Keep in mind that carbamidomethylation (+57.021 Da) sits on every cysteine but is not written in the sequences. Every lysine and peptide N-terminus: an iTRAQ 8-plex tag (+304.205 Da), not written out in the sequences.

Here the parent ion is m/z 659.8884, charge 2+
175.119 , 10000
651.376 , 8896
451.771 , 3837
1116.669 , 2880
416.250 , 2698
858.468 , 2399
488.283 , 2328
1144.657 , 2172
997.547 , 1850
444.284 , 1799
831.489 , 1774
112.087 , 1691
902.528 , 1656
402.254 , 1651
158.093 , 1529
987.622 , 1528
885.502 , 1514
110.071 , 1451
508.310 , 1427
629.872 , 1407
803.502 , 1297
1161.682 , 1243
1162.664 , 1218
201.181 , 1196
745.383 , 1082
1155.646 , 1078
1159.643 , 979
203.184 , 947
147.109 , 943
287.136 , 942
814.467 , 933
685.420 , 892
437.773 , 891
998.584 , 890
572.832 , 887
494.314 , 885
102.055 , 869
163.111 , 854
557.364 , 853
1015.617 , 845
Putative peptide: RLQEALER
ID confidence: 98%
Molecular formula: C49[13C]7H99N18[15N]O17 | Theoretical neutral mass: 1317.7672 Da | Precursor mass error: -3.7 ppm | Matched intensity: 75% | Cleavages seen: 6 of 7 | Stretches of unproven order: Q3-E4
Peaks accounted for: immonium E at 102.055, immonium R-NH3 at 112.087, y1-NH3 at 158.093, y1 at 175.119, y2-NH3 at 287.136, b4^2 at 416.250, b5^2 at 451.771, y4 at 488.283, b6^2 at 508.310, b2-NH3 at 557.364, b7^2 at 572.832, prec-NH3^2 at 651.376, b3-NH3 at 685.420, y6 at 745.383, a4 at 803.502, b4-NH3 at 814.467, b4 at 831.489, y7 at 858.468, b5-NH3 at 885.502, b5 at 902.528, a6 at 987.622, b6-NH3 at 998.584, b6 at 1015.617, a7 at 1116.669, b7 at 1144.657

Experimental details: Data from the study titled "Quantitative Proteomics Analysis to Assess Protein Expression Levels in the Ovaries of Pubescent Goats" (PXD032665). organism=Capra hircus. Recorded for this sample: strain: Anhui white goat; material: ovary; itraq mix: prepubertal and pubertal ovaries. Peptides were produced with trypsin as the protease. Spectra from Q Exactive HF.